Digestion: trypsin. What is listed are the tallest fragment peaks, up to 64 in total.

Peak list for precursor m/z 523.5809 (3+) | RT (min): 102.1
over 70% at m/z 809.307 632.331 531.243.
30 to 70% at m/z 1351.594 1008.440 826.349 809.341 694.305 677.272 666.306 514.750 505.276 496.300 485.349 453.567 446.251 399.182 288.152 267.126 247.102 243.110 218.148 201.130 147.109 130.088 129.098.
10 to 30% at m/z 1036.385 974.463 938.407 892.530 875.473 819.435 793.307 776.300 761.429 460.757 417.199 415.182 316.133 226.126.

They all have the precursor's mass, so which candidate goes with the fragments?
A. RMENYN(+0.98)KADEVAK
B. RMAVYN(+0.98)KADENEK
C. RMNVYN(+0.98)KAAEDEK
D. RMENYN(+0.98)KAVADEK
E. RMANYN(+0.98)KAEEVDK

Select A (RMENYN(+0.98)KADEVAK). Count the b and y ions that match: 9 for A, 2 for B, 1 for C, 7 for D and 1 for E.

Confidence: confident, 98%
Annotated peaks: y1-NH3 130.088 | y2 218.148 | b2 288.152 | b3-H2O 399.182 | b3 417.199 | b4 531.243 | y6 632.331 | a5 666.306 | b5-NH3 677.272 | b5 694.305 | b6 809.341 | y8 875.473 | b8 1008.440 | b11 1351.594